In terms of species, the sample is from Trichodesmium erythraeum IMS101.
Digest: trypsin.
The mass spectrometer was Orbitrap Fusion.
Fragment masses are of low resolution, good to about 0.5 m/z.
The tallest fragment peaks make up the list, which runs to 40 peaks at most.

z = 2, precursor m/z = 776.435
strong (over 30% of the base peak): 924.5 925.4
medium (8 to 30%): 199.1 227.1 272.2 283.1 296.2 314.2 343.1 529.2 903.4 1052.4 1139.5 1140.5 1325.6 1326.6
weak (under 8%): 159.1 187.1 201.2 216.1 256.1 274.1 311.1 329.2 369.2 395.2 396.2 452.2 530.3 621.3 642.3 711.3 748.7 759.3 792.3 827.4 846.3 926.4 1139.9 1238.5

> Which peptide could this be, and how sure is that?
- ILSVSQPGQIWAPR: 99%

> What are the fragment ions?
159.1  Imm-W
199.1  a2
227.1  b2
272.2  y2
296.2  b3-H2O
314.2  b3
343.1  y3
395.2  b4-H2O
529.2  y4
530.3  y4 isotope
642.3  y5
827.4  y7
924.5  y8
925.4  y8 isotope
1052.4  y9
1139.5  y10
1238.5  y11
1325.6  y12
1326.6  y12 isotope

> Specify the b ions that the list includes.
b2 and b3.

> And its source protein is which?
peptidylprolyl isomerase (Tery_1353, Q116A8), residues 180 to 193.

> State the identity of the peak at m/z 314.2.
m/z 314.2 = b3; the first 3 residues (ILS), charge 1+.